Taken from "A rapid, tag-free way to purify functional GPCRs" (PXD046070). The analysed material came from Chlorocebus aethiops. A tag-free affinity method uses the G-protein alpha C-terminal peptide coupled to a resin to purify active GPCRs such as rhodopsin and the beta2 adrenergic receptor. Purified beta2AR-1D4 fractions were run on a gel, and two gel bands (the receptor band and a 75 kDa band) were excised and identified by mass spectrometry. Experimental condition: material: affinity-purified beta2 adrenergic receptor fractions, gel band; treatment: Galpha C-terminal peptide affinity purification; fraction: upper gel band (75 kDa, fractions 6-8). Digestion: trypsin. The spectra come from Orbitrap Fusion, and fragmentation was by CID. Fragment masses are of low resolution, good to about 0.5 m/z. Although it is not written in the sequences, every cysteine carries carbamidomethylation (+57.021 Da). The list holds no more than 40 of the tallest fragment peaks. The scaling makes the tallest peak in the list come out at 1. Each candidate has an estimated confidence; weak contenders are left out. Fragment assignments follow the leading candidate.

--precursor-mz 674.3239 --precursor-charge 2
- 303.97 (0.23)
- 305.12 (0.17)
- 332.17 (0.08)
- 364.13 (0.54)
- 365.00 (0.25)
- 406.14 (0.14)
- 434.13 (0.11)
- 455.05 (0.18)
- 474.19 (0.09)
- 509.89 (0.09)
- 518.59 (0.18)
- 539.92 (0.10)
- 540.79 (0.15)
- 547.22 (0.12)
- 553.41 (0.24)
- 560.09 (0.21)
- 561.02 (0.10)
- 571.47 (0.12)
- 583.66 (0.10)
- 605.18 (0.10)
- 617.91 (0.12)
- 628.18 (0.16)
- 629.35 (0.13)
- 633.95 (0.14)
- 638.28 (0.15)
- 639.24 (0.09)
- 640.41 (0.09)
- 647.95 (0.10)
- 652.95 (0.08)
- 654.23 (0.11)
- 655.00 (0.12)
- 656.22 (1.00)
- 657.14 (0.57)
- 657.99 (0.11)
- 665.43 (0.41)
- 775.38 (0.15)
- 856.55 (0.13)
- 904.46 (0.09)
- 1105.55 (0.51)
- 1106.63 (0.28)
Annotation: 434.13 is y(4) | 547.22 is y(5) +L | 775.38 is y(7) +NN | 904.46 is y(8) +E | 509.89 is y(9)^2+ +N | 1105.55 is y(10) +S | 553.41 is y(10)^2+ | 617.91 is y(11)^2+ +E | 665.43 is parent-18^2+ | 1106.63 is y(10) 13C
Matches:
  IESNENNLESAK (prob. 99%)
Modifications: none
Theoretical neutral mass: 1346.6314 Da
Precursor mass error: +1.4 ppm
Backbone bonds with an ion: 7 of 11
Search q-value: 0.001
Precursor neutral mass: 1346.633 Da
Stretches of unproven order: E9-K12